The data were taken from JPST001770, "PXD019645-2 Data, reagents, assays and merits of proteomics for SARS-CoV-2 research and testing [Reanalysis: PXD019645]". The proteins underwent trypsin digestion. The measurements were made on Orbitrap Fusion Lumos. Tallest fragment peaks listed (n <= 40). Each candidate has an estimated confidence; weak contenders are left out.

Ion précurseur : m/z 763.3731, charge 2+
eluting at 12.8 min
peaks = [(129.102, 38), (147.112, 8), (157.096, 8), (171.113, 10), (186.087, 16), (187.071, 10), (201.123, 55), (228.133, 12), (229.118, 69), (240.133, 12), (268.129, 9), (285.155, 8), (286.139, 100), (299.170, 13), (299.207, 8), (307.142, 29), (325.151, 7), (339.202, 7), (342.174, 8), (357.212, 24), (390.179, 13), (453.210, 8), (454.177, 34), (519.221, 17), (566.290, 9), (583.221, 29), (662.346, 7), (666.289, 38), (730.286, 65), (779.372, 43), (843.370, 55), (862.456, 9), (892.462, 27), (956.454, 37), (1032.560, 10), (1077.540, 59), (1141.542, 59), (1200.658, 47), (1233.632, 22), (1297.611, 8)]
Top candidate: VEGVGQLLFEM(+15.99)C(+57.02)K - confident
PTMs: oxidation on M11 and carbamidomethylation on C12
Elemental formula: C66H108N16O21S2
Precursor error: +0.0 ppm
Share of listed intensity explained: 84%
Backbone bonds with an ion: 10 of 12
Neutral mass: 1524.732 Da
Peaks accounted for: 129.102 (y1-H2O), 147.112 (y1), 157.096 (internal GV), 186.087 (internal GQ), 187.071 (internal EG), 201.123 (a2), 229.118 (b2), 268.129 (b3-H2O), 285.155 (internal VGQ), 286.139 (b3), 299.170 (internal GQL), 307.142 (y2), 342.174 (internal GVGQ), 390.179 (y3-CH4SO), 454.177 (y3), 519.221 (y4-CH4SO), 583.221 (y4), 666.289 (y5-CH4SO), 730.286 (y5), 779.372 (y6-CH4SO), 843.370 (y6), 892.462 (y7-CH4SO), 956.454 (y7), 1077.540 (y9-CH4SO), 1141.542 (y9), 1233.632 (y11-CH4SO), 1297.611 (y11)